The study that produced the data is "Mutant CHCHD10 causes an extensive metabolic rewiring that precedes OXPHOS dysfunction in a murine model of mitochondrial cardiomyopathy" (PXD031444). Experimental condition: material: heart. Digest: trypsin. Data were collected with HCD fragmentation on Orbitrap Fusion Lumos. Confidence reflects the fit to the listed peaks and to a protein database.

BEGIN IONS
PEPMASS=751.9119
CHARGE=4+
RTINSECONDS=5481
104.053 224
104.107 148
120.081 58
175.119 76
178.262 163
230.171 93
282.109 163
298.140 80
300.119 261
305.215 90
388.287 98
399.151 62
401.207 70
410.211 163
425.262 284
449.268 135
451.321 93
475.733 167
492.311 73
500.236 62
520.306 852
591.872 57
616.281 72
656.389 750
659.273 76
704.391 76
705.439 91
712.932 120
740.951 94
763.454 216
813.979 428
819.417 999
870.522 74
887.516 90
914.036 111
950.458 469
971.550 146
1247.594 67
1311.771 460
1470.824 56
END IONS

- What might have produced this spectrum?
  [+304.2071]-GSAPSDMLDSLTTIPELK[+304.2071]DHLR, probability 99%

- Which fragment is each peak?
  immonium M 104.05, y1 175.12, int. PSD-H2O 282.11, int. PSD 300.12, whole tag 305.22, y3 425.26, b2 449.27, a3 492.31, b3 520.31, y8²⁺ 656.39, int. PSDMLD 659.27, b5 704.39, y9²⁺ 712.93, y10²⁺ 763.45, y11²⁺ 813.98, b6 819.42, y12²⁺ 870.52, int. PELK[+304.2071]D 887.52, y13²⁺ 914.04, b7 950.46, y14²⁺ 971.55, b10-H2O 1247.59, y8 1311.77

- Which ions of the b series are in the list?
  b2, b3, b5, b6 and b7.

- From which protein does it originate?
  Fermitin family homolog 3 (Fermt3, Q8K1B8), residues 336 to 357.